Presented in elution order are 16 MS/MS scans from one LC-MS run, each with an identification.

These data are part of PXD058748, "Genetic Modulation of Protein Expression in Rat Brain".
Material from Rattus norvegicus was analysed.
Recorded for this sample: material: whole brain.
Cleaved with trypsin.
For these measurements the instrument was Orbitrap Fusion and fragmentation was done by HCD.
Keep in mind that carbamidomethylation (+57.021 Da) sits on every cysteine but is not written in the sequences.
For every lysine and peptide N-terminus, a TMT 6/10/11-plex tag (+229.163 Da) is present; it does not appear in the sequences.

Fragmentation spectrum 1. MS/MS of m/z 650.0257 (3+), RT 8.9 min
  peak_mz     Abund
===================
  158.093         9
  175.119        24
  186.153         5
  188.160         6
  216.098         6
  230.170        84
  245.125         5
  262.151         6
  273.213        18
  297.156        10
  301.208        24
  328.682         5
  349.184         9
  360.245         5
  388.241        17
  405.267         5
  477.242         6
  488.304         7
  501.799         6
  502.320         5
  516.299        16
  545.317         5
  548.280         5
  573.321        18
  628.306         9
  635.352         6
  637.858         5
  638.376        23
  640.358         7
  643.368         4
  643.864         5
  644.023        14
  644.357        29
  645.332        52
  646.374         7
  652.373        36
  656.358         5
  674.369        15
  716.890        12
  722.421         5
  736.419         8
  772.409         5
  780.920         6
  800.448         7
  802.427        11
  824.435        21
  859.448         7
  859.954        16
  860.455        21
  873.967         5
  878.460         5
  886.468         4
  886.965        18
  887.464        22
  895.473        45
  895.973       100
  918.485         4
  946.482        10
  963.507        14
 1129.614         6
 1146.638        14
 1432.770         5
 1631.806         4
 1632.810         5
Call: ASQGTQGSKPAQSSR (99%)
Elemental formula: C74[13C]8H140N24[15N]2O28; Precursor error: +0.7 ppm; Protein match: Similar to human chromosome 1 open reading frame 198 (C19h1orf198, D3ZY47); Protein positions: 159-173
Peak annotations:
- 230.170: whole tag
- 645.332: y_6
- 652.373: b_9²⁺
- 644.357: precursor-NH3³⁺
- 301.208: b_1
- 175.119: y_1
- 824.435: y_14²⁺
- 573.321: b_4
- 273.213: a_1
- 388.241: b_2
- 516.299: b_3
- 674.369: b_5
- 644.023: precursor-H2O³⁺
- 1146.638: y_9
- 716.890: y_12²⁺
- 802.427: b_6
- 946.482: b_8
- 297.156: internal PAQ
- 628.306: y_6-NH3
- 349.184: y_3
- 158.093: y_1-NH3
- 736.419: b_11²⁺
- 488.304: a_3
- 646.374: a_5
- 800.448: b_12²⁺
- 859.448: b_7
- 780.920: y_13²⁺
- 262.151: y_2
- 216.098: internal SQ
- 477.242: y_4
- 1129.614: y_9-NH3
- 501.799: y_7²⁺
- 360.245: a_2
- 637.858: y_10²⁺
- 656.358: b_5-H2O
- 545.317: y_8²⁺
- 772.409: y_13-NH3²⁺
- 1432.770: y_12
- 245.125: y_2-NH3
- 502.320: internal GSK
- 548.280: y_5
- 643.864: b_9-NH3²⁺
- 918.485: a_8
- 643.368: b_9-H2O²⁺

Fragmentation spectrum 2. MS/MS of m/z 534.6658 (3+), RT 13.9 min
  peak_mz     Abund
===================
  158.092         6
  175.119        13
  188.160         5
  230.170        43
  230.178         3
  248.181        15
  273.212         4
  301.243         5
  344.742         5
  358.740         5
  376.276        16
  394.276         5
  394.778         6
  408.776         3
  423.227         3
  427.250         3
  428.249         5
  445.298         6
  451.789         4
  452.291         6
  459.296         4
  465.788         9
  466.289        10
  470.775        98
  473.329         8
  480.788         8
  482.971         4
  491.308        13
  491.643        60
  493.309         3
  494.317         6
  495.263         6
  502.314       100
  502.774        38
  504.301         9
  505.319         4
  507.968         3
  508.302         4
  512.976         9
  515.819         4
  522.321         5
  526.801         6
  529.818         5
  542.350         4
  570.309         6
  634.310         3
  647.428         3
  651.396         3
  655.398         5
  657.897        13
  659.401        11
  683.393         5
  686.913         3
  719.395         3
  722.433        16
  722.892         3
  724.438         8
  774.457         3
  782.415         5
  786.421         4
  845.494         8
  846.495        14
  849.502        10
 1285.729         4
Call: AAAKEEAPK (90%)
Elemental formula: C63[13C]12H127N14[15N]3O20; Precursor error: -0.1 ppm; Protein match: Brain acid soluble protein 1 (Basp1, Q05175); Protein positions: 77-85
Peak annotations:
- 230.170: whole tag
- 376.276: y_1
- 473.329: y_2
- 529.818: b_6²⁺
- 655.398: y_4-H2O
- 273.212: a_1
- 651.396: y_8²⁺

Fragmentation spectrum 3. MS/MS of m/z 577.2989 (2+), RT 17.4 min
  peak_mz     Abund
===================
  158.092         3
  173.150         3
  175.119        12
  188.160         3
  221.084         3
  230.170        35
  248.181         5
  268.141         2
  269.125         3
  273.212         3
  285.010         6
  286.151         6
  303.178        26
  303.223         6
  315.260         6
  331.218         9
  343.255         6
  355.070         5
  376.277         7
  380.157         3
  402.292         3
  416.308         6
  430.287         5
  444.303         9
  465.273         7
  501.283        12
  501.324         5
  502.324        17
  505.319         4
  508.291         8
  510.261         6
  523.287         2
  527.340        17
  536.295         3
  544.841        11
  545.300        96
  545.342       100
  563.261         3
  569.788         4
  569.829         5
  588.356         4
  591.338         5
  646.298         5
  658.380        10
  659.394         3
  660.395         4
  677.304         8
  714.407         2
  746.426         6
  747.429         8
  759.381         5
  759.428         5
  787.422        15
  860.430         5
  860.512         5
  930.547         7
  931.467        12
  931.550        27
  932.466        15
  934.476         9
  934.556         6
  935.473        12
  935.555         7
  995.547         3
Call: TLM[Oxidation]MEQR (90%)
Elemental formula: C44[13C]4H85N12[15N]O15S2; Precursor error: -0.1 ppm
Peak annotations:
- 545.300: precursor-CH4SO²⁺
- 230.170: whole tag
- 303.178: y_2
- 527.340: b_3-CH4SO
- 787.422: b_5-CH4SO
- 175.119: y_1
- 658.380: b_4-CH4SO
- 331.218: b_1
- 444.303: b_2
- 303.223: a_1
- 286.151: y_2-NH3
- 416.308: a_2
- 759.381: y_6-CH4SO
- 591.338: b_3
- 646.298: y_5-CH4SO
- 158.092: y_1-NH3
- 563.261: y_4

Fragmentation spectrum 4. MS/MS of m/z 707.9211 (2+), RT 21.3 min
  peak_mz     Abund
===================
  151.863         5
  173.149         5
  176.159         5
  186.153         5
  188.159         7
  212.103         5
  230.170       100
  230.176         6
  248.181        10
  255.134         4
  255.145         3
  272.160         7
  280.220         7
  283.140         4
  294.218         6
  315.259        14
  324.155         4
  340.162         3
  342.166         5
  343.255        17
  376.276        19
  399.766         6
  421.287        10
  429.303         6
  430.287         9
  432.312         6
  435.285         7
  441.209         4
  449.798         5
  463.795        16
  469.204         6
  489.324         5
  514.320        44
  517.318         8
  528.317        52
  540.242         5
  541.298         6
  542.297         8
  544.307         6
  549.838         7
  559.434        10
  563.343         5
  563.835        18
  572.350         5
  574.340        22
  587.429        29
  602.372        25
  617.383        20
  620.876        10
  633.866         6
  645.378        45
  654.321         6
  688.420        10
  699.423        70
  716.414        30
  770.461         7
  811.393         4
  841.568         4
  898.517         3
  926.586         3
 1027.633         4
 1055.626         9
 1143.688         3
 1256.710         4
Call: LSSGAAPPEK (99%)
Elemental formula: C57[13C]8H109N13[15N]2O19; Precursor error: +3.1 ppm; Protein match: Synapse-associated protein 1 (Syap1, A6K2N4); Protein positions: 29-38
Peak annotations:
- 230.170: whole tag
- 699.423: y_4
- 645.378: b_5
- 716.414: b_6
- 602.372: y_3
- 574.340: b_4
- 617.383: a_5
- 376.276: y_1
- 343.255: b_1
- 315.259: a_1
- 688.420: a_6
- 430.287: b_2
- 517.318: b_3
- 770.461: y_5
- 489.324: a_3
- 324.155: internal PPE
- 898.517: y_7

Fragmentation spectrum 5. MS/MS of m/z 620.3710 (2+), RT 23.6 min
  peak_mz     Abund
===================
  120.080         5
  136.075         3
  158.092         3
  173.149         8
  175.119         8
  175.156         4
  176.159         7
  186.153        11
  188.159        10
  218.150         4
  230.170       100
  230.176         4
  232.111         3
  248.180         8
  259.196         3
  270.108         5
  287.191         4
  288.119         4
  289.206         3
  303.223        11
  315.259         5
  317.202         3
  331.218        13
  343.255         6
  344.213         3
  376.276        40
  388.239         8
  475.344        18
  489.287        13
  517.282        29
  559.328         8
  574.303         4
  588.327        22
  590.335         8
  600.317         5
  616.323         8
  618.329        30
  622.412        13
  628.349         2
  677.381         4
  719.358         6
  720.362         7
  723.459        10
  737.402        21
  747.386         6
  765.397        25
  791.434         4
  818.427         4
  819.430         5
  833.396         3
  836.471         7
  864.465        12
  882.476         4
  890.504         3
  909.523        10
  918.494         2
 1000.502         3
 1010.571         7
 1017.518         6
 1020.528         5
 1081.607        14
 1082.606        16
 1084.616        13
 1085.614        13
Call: TGETFVK (99%)
Elemental formula: C51[13C]8H96N10[15N]2O16; Precursor error: -0.2 ppm
Peak annotations:
- 230.170: whole tag
- 376.276: y_1
- 618.329: b_4
- 517.282: b_3
- 765.397: b_5
- 737.402: a_5
- 475.344: y_2
- 622.412: y_3
- 489.287: a_3
- 331.218: b_1
- 864.465: b_6
- 303.223: a_1
- 909.523: y_6
- 723.459: y_4
- 590.335: a_4
- 388.239: b_2
- 836.471: a_6
- 747.386: b_5-H2O
- 600.317: b_4-H2O
- 120.080: imm F
- 270.108: internal GET-H2O
- 288.119: internal GET

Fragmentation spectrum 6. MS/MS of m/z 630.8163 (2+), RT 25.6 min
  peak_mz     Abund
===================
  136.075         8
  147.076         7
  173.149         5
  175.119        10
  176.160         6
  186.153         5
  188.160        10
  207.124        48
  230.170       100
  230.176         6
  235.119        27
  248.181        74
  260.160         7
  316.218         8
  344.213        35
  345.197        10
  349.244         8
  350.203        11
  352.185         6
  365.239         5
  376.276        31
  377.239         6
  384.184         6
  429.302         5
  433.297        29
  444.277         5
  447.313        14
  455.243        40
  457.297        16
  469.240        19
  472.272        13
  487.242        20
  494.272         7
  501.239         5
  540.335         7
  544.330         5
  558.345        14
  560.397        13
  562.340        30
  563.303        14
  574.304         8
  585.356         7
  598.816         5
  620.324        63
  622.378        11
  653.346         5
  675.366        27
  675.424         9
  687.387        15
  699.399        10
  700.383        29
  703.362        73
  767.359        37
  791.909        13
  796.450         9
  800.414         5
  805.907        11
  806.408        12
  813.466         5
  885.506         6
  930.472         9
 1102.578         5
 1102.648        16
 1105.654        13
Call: FGEGM[Oxidation]PHLQ (90%)
Elemental formula: C53[13C]4H86N13[15N]O16S; Precursor error: +0.7 ppm; Protein match: Protein deacetylase HDAC6 (Hdac6, A0A8I6GM68); Protein positions: 1175-1183
Peak annotations:
- 230.170: whole tag
- 703.362: b_5-CH4SO
- 620.324: b_4
- 767.359: b_5
- 563.303: b_3
- 349.244: a_1
- 494.272: y_4
- 260.160: y_2
- 147.076: y_1
- 377.239: b_1
- 501.239: b_7²⁺
- 598.816: precursor-CH4SO²⁺
- 800.414: b_6-CH4SO

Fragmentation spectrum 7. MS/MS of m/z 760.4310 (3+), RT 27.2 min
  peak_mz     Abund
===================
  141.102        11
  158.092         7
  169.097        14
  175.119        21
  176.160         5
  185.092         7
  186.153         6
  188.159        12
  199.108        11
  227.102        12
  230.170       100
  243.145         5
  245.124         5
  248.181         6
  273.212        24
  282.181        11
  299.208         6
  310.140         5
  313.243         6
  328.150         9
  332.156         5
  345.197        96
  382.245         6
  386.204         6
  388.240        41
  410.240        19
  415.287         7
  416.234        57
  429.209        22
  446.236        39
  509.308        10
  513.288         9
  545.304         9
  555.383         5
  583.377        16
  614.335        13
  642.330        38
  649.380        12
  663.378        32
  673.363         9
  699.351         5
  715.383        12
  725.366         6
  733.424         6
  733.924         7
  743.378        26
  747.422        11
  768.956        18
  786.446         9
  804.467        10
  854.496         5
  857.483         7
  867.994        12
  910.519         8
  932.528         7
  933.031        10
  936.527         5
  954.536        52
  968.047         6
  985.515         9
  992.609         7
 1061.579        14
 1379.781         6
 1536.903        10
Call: DAPETPAGKPALQVPSSR (99%)
Elemental formula: C94[13C]8H169N25[15N]2O31; Precursor error: +1.1 ppm; Protein match: WAS/WASL interacting protein family, member 2 (Wipf2, D3ZUD3); Protein positions: 102-119
Peak annotations:
- 230.170: whole tag
- 345.197: b_1
- 416.234: b_2
- 954.536: y_9
- 388.240: a_2
- 446.236: y_4
- 642.330: b_4
- 663.378: b_9²⁺
- 743.378: b_5
- 429.209: y_4-NH3
- 175.119: y_1
- 410.240: internal PALQ
- 768.956: y_13²⁺
- 583.377: internal PAGK
- 169.097: internal AP
- 614.335: a_4
- 227.102: internal PE
- 867.994: b_13²⁺
- 715.383: a_5
- 141.102: internal AP-CO
- 199.108: internal TP
- 747.422: b_11²⁺
- 282.181: internal PAL
- 933.031: y_16²⁺ iso1
- 1536.903: y_13
- 509.308: internal PALQV
- 545.304: y_5
- 786.446: y_7
- 673.363: y_6
- 328.150: internal PET
- 513.288: b_3
- 932.528: y_16²⁺
- 185.092: internal PS
- 158.092: y_1-NH3
- 415.287: internal GK
- 857.483: y_8
- 968.047: y_17²⁺
- 725.366: b_5-H2O
- 310.140: internal PET-H2O
- 332.156: y_3-NH3
- 245.124: y_2-NH3
- 936.527: y_9-H2O

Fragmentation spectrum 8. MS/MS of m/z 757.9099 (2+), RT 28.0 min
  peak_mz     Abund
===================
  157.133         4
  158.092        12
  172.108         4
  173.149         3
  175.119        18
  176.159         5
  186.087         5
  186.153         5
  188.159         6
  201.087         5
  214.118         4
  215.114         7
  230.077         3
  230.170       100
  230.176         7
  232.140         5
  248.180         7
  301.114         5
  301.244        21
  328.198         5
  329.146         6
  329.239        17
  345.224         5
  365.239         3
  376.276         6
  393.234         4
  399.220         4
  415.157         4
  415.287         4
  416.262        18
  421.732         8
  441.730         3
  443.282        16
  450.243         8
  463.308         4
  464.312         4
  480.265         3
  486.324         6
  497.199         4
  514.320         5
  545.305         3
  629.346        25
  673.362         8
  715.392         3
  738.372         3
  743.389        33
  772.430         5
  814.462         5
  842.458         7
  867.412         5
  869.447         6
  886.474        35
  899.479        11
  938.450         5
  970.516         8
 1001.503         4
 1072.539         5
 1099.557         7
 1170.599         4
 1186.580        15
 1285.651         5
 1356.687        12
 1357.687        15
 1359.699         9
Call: VNADNVGAEALGR (99%)
Elemental formula: C60[13C]4H108N19[15N]O22; Precursor error: +0.1 ppm; Protein match: Hemoglobin subunit beta-2 (P11517); Protein positions: 19-31
Peak annotations:
- 230.170: whole tag
- 886.474: y_9
- 743.389: b_5
- 629.346: b_4
- 301.244: a_1
- 175.119: y_1
- 416.262: y_4
- 329.239: b_1
- 443.282: b_2
- 1186.580: y_12
- 158.092: y_1-NH3
- 899.479: b_7
- 673.362: y_7
- 970.516: b_8
- 215.114: y_2-NH3
- 1099.557: b_9
- 842.458: b_6
- 869.447: y_9-NH3
- 329.146: internal DNV
- 486.324: a_3
- 201.087: internal AE
- 514.320: b_3
- 186.087: internal NA
- 772.430: y_8
- 345.224: y_3
- 1072.539: y_11
- 814.462: a_6
- 232.140: y_2
- 328.198: y_3-NH3
- 301.114: internal NAD
- 1170.599: b_10
- 415.157: internal NADN
- 1001.503: y_10
- 415.287: a_2
- 214.118: internal NV
- 230.077: internal DN
- 715.392: a_5
- 545.305: y_5

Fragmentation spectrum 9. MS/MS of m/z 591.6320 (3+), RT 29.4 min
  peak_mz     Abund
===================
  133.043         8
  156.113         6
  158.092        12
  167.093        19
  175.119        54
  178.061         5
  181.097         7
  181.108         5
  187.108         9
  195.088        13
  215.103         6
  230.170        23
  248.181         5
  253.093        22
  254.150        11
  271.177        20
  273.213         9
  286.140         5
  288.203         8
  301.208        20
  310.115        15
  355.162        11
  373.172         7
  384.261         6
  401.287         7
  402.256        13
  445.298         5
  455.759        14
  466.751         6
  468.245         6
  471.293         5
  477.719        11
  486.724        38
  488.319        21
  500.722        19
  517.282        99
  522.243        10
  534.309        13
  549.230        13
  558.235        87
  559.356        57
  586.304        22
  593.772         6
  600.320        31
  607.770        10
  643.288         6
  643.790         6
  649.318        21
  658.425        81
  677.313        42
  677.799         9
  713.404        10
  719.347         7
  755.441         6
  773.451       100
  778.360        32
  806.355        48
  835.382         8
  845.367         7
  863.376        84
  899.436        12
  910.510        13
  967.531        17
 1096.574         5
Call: ATDCEGHDVASLLR (99%)
Elemental formula: C70[13C]4H122N21[15N]O26S; Precursor error: +0.9 ppm; Protein match: Hexokinase-1 (Hk1, P05708); Protein positions: 625-638
Peak annotations:
- 773.451: y_7
- 517.282: b_3
- 558.235: b_8²⁺
- 863.376: b_6
- 658.425: y_6
- 559.356: y_5
- 175.119: y_1
- 806.355: b_5
- 677.313: b_4
- 778.360: a_5
- 230.170: whole tag
- 253.093: internal HD
- 488.319: y_4
- 649.318: a_4
- 301.208: b_1
- 271.177: y_2-NH3
- 500.722: b_7²⁺
- 167.093: internal GH-CO
- 967.531: y_9
- 310.115: internal GHD
- 455.759: y_8²⁺
- 549.230: b_8-H2O²⁺
- 910.510: y_8
- 402.256: b_2
- 195.088: internal GH
- 158.092: y_1-NH3
- 607.770: b_9²⁺
- 273.213: a_1
- 677.799: b_11-H2O²⁺
- 187.108: internal DV-CO
- 835.382: a_6
- 133.043: imm C(cam)
- 288.203: y_2
- 373.172: internal DVAS
- 401.287: y_3
- 845.367: b_6-H2O
- 643.790: b_10²⁺ iso1
- 643.288: b_10²⁺
- 384.261: y_3-NH3
- 215.103: internal DV
- 755.441: y_7-H2O
- 286.140: internal DVA
- 471.293: y_4-NH3
- 1096.574: y_10

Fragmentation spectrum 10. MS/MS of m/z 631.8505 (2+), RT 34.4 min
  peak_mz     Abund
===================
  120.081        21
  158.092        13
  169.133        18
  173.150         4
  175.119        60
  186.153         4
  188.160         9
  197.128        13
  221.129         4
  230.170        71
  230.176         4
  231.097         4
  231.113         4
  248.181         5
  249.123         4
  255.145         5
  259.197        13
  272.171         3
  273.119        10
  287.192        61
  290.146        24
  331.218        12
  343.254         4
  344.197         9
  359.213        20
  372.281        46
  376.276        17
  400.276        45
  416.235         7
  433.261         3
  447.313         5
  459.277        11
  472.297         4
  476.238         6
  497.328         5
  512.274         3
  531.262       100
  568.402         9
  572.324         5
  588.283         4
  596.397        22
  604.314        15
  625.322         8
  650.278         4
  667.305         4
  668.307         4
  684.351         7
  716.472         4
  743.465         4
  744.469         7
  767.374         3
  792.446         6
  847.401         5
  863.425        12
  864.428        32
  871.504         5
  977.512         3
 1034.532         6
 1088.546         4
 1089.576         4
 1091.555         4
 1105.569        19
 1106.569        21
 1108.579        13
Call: GIPVFTEDR (99%)
Elemental formula: C54[13C]4H92N13[15N]O17; Precursor error: -0.4 ppm; Protein match: Plexin-A4 (Plxna4, D3ZES7); Protein positions: 420-428
Peak annotations:
- 230.170: whole tag
- 287.192: b_1
- 175.119: y_1
- 372.281: a_2
- 400.276: b_2
- 290.146: y_2
- 596.397: b_4
- 120.081: imm F
- 259.197: a_1
- 158.092: y_1-NH3
- 863.425: y_7
- 273.119: y_2-NH3
- 568.402: a_4
- 344.197: internal PVF
- 497.328: b_3
- 743.465: b_5
- 667.305: y_5
- 650.278: y_5-NH3

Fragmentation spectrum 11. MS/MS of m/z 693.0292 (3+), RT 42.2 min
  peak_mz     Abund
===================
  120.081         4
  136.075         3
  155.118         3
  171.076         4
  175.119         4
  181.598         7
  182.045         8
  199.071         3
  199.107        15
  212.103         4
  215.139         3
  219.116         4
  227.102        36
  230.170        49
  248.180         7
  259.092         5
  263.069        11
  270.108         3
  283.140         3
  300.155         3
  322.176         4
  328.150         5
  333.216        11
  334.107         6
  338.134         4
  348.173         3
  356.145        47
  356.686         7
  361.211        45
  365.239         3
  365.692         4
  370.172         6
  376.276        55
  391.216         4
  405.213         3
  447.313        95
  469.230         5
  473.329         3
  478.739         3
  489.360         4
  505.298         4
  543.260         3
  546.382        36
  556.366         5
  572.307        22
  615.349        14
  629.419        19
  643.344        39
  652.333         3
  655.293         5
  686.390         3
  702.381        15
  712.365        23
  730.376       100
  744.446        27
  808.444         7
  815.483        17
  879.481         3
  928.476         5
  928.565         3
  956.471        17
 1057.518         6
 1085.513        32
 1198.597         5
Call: MPNASPEELADM[Oxidation]VAK (99%)
Elemental formula: C83[13C]8H151N19[15N]2O29S2; Precursor error: +1.0 ppm; Protein match: Vitamin D-binding protein (Gc, P04276); Protein positions: 430-444
Peak annotations:
- 730.376: b_5
- 447.313: y_2
- 376.276: y_1
- 230.170: whole tag
- 356.145: internal PEE
- 361.211: b_1
- 643.344: b_4
- 227.102: internal PE
- 546.382: y_3
- 1085.513: b_8
- 744.446: y_5-CH4SO
- 712.365: b_5-H2O
- 572.307: b_3
- 629.419: y_4-CH4SO
- 815.483: y_6-CH4SO
- 956.471: b_7
- 199.107: internal PE-CO
- 702.381: a_5
- 615.349: a_4
- 333.216: a_1
- 263.069: internal DM[Oxidation]
- 808.444: y_5
- 334.107: internal ADM[Oxidation]
- 1057.518: a_8
- 370.172: internal PNAS
- 928.476: a_7
- 655.293: internal PEELAD
- 469.230: internal PEEL
- 1198.597: b_9
- 259.092: internal EE
- 338.134: internal PEE-H2O
- 212.103: internal PN
- 283.140: internal PNA
- 928.565: y_7-CH4SO
- 879.481: y_6
- 300.155: internal LAD

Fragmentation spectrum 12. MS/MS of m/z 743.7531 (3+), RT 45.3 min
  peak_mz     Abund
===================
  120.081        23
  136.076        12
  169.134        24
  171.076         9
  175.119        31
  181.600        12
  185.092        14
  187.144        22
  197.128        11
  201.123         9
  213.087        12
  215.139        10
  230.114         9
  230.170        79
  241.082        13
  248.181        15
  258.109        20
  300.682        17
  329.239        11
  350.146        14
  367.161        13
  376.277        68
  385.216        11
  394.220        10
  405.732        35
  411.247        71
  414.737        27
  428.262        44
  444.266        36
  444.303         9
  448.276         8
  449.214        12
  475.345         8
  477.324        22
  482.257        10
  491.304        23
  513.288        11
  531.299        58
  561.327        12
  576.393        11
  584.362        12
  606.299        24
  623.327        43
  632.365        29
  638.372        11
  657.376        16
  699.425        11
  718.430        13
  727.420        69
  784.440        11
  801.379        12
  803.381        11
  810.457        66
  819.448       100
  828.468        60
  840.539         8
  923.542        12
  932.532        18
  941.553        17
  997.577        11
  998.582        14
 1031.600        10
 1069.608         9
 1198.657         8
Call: VDSPVTIQEVLPVPDHVR (99%)
Elemental formula: C97[13C]4H166N25[15N]O30; Precursor error: +0.3 ppm; Protein match: Next to BRCA1 gene 1 protein (Nbr1, Q501R9); Protein positions: 853-870
Peak annotations:
- 819.448: y_7
- 230.170: whole tag
- 411.247: y_3
- 727.420: b_5
- 810.457: b_6-H2O
- 828.468: b_6
- 531.299: b_3
- 623.327: y_5
- 444.266: b_2
- 175.119: y_1
- 169.134: internal PV-CO
- 606.299: y_5-NH3
- 187.144: internal TI-CO
- 258.109: internal QE
- 932.532: y_8
- 941.553: b_7
- 350.146: internal PDH
- 185.092: internal SP
- 449.214: internal VPDH
- 213.087: internal PD
- 923.542: b_7-H2O
- 197.128: internal PV
- 329.239: b_1
- 513.288: b_3-H2O
- 699.425: a_5
- 215.139: internal TI
- 394.220: y_3-NH3
- 1031.600: y_9
- 1069.608: b_8
- 201.123: internal VT
- 230.114: internal QE-CO
- 1198.657: b_9

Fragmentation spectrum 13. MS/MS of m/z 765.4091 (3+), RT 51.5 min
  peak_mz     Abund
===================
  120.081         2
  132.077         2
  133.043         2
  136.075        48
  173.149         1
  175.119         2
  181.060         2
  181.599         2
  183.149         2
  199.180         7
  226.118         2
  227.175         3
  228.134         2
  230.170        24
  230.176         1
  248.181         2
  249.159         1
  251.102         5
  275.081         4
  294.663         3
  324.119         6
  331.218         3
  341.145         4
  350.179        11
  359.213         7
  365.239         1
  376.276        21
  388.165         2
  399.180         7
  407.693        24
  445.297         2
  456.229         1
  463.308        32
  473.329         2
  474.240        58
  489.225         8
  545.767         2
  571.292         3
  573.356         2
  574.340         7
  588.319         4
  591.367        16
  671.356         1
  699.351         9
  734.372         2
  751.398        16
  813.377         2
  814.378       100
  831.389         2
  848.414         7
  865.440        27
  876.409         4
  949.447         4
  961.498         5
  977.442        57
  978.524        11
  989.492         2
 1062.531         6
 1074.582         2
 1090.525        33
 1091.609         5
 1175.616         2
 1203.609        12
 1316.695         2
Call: EDPQDYLLLINCQSK (99%)
Elemental formula: C95[13C]8H166N22[15N]2O32S; Precursor error: +1.1 ppm; Protein match: GRB2-associated binding protein 1 (Gab1, A0ABK0M2Z7); Protein positions: 178-192
Peak annotations:
- 814.378: b_5
- 474.240: b_2
- 977.442: b_6
- 136.075: imm Y
- 1090.525: b_7
- 463.308: y_2
- 865.440: y_5
- 230.170: whole tag
- 376.276: y_1
- 591.367: y_3
- 751.398: y_4
- 1203.609: b_8
- 978.524: y_6
- 699.351: b_4
- 574.340: y_3-NH3
- 199.180: internal LL-CO
- 359.213: b_1
- 848.414: y_5-NH3
- 1062.531: a_7
- 961.498: y_6-NH3
- 1091.609: y_7
- 341.145: internal DPQ
- 949.447: a_6
- 275.081: internal NC
- 227.175: internal LL
- 571.292: b_3
- 331.218: a_1
- 1316.695: b_9
- 228.134: internal IN
- 226.118: internal PQ
- 445.297: y_2-H2O
- 1175.616: a_8
- 1074.582: y_7-NH3
- 133.043: imm C(cam)
- 573.356: y_3-H2O
- 734.372: y_4-NH3
- 388.165: internal INC
- 671.356: a_4
- 456.229: b_2-H2O

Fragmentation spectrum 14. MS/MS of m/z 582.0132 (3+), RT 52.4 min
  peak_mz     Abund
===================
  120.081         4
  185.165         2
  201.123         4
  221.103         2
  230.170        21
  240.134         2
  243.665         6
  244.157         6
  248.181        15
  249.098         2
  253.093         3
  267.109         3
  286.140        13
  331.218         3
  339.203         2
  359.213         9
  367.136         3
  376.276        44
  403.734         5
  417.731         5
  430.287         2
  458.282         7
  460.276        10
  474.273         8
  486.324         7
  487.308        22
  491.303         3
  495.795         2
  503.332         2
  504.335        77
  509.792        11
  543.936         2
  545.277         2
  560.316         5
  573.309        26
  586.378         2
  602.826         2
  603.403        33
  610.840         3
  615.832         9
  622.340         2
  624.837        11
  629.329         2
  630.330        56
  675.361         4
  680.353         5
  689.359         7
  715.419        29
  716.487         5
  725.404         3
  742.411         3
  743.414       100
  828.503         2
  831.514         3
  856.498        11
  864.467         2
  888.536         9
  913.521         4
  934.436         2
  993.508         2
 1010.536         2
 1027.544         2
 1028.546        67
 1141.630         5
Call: EVDGLIGDLVQK (99%)
Elemental formula: C72[13C]8H136N16[15N]2O24; Precursor error: -0.4 ppm; Protein match: bis(5'-adenosyl)-triphosphatase (Enpp4, A0ABK0LW61); Protein positions: 360-371
Peak annotations:
- 743.414: b_5
- 504.335: y_2
- 1028.546: b_8
- 630.330: b_4
- 376.276: y_1
- 603.403: y_3
- 715.419: a_5
- 573.309: b_3
- 487.308: y_2-NH3
- 230.170: whole tag
- 286.140: internal DGL
- 856.498: b_6
- 359.213: b_1
- 888.536: y_6
- 458.282: b_2
- 486.324: y_2-H2O
- 244.157: y_2-NH3²⁺
- 716.487: y_4
- 1141.630: b_9
- 913.521: b_7
- 725.404: b_5-H2O
- 831.514: y_5
- 331.218: a_1
- 828.503: a_6
- 430.287: a_2
- 1010.536: b_8-H2O

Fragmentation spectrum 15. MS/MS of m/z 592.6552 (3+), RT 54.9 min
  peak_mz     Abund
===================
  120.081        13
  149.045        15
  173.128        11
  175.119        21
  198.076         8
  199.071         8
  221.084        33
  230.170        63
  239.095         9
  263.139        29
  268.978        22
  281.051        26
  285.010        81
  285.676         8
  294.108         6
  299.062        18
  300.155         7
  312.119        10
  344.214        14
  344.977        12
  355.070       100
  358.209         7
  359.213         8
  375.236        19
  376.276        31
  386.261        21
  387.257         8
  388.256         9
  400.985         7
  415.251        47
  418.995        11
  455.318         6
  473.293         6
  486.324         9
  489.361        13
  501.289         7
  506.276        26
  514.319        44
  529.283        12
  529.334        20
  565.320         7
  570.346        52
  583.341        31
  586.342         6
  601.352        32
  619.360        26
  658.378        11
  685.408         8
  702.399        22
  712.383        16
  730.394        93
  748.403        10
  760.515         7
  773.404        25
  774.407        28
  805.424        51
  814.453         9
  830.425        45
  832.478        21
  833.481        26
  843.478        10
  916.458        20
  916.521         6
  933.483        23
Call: NAVSELQGELMSIR (99%)
Elemental formula: C72[13C]4H131N20[15N]O25S; Precursor error: -0.7 ppm; Protein match: Ecotropic viral integration site 5 (Evi5, A0A8I5ZM01); Protein positions: 645-658
Peak annotations:
- 730.394: b_5
- 230.170: whole tag
- 805.424: y_7
- 415.251: b_2
- 514.319: b_3
- 601.352: b_4
- 583.341: b_4-H2O
- 506.276: y_4
- 619.360: y_5
- 933.483: y_8
- 702.399: a_5
- 175.119: y_1
- 916.458: y_8-NH3
- 375.236: y_3
- 712.383: b_5-H2O
- 344.214: b_1
- 843.478: b_6
- 748.403: y_6
- 486.324: a_3
- 387.257: a_2
- 300.155: internal GEL
- 358.209: y_3-NH3

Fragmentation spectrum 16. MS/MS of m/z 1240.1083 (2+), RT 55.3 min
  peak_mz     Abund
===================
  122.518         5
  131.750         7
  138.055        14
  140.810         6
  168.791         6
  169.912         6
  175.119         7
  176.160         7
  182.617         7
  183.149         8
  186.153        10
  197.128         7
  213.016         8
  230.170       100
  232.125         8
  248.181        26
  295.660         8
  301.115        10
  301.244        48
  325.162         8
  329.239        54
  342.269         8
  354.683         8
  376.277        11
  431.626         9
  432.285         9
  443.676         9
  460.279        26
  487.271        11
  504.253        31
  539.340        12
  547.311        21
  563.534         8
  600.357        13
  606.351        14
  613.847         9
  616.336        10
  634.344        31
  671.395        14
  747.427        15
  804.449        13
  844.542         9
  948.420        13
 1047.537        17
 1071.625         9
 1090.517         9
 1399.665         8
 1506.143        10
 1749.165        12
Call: VMSSIGNELANSVWEEGSQGR (99%)
Elemental formula: C101[13C]4H168N29[15N]O37S; Precursor error: +0.3 ppm
Peak annotations:
- 230.170: whole tag
- 329.239: b_1
- 301.244: a_1
- 504.253: y_5
- 634.344: b_4
- 460.279: b_2
- 547.311: b_3
- 1047.537: b_8
- 747.427: b_5
- 606.351: a_4
- 804.449: b_6
- 948.420: y_8
- 301.115: internal GNE
- 616.336: b_4-H2O
- 432.285: a_2
- 175.119: y_1